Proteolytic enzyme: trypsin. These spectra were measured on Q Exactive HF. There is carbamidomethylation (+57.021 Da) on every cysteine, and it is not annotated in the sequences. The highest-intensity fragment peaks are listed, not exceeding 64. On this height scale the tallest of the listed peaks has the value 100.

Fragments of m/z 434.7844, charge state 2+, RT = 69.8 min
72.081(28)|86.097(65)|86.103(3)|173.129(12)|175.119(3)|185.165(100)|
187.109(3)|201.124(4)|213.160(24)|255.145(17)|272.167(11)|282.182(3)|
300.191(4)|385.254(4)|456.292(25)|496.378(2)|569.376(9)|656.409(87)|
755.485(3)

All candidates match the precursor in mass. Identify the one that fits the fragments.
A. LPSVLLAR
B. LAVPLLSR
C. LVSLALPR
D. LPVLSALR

C, namely LVSLALPR.

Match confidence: 0.99
Fragment ions: 175.12 y_1; 385.25 y_3; 456.29 y_4; 569.38 y_5; 656.41 y_6; 213.16 b_2; 300.19 b_3; 255.15 y_2-17; 282.18 b_3-18; 185.17 a_2; 173.13 int(SL-28); 187.11 int(VS); 201.12 int(SL); 72.08 Imm-V; 86.10 Imm-L/I